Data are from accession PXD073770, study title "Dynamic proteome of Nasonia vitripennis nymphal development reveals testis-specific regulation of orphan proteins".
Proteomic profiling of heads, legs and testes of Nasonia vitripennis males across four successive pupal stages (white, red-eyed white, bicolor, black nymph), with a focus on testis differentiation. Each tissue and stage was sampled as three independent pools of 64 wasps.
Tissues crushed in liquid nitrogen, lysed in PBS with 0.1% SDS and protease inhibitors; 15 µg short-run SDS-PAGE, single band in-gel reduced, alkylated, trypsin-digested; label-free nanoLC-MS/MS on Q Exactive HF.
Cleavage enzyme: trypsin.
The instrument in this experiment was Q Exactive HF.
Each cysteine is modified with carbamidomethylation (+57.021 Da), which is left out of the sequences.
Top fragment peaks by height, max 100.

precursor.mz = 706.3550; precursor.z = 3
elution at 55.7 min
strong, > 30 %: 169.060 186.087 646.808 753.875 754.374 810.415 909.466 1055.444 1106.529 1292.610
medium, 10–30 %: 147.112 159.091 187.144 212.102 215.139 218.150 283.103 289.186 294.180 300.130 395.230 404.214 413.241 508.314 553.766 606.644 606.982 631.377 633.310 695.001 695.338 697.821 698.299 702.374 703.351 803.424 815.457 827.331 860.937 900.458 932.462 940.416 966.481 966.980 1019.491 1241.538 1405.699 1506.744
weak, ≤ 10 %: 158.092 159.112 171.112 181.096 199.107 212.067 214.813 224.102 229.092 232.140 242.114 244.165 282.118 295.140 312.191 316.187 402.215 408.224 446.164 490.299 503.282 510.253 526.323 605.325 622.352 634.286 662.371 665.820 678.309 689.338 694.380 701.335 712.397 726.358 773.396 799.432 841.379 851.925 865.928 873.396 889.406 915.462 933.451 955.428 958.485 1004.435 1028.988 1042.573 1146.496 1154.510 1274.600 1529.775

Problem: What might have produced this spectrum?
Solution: ANNPTLTIWSSEGDKVDAAK
Match confidence: secure

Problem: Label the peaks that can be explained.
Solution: 186.087 -> b2, 1292.610 -> y12, 909.466 -> y17++, 1106.529 -> y11, 646.808 -> y12++, 169.060 -> b2-NH3, 754.374 -> y14++ isotope, 753.875 -> y14++, 810.415 -> y15++, 300.130 -> b3, 1019.491 -> y10, 283.103 -> b3-NH3, 803.424 -> y8, 703.351 -> y13++, 289.186 -> y3, 860.937 -> y16++, 1405.699 -> y13, 1506.744 -> y14, 159.091 -> immonium W, 413.241 -> int PTLT, 695.338 -> b7-NH3, 631.377 -> y6, 147.112 -> y1, 404.214 -> y4, 218.150 -> y2, 606.982 -> y17+++ isotope, 187.144 -> int TL-CO, 966.980 -> y18++ isotope, 215.139 -> int TL, 294.180 -> int PTL-H2O, 553.766 -> y11++, 932.462 -> y9, 900.458 -> y17-H2O++, 606.644 -> y17+++, 966.481 -> y18++, 212.102 -> int NP, 503.282 -> y5, 510.253 -> y10++, 199.107 -> int PT, 229.092 -> int NN, 181.096 -> int PT-H2O, 158.092 -> a2, 526.323 -> int PTLTI, 171.112 -> int PT-CO, 1274.600 -> y12-H2O, 712.397 -> int PTLTIW, 312.191 -> int PTL, 851.925 -> y16-H2O++, 282.118 -> b3-H2O, 402.215 -> y8++, 316.187 -> y6++